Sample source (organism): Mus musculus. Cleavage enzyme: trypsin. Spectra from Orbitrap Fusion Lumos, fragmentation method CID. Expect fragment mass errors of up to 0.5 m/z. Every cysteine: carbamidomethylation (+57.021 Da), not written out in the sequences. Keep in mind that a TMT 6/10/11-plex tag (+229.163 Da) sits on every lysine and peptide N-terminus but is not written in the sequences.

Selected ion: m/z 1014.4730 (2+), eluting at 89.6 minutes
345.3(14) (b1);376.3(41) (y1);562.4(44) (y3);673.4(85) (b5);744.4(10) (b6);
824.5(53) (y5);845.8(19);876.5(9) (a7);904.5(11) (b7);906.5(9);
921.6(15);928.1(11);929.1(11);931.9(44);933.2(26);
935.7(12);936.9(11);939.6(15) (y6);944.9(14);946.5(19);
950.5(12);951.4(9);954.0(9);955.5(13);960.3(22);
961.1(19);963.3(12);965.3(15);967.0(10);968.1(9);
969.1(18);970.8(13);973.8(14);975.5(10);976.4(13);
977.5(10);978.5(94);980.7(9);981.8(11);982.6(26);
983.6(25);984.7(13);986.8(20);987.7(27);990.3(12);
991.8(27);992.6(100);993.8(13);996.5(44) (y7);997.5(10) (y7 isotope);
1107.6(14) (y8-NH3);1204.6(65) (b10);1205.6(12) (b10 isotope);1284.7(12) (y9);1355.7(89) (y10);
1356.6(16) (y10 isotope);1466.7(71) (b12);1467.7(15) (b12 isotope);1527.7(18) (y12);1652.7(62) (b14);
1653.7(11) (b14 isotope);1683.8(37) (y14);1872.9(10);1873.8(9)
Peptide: DGVGDACQGDFDADK [confident, 99%]
Formula: C78[13C]8H132N20[15N]2O32S | Precursor error: +0.3 ppm | Bond coverage: 10 of 14 | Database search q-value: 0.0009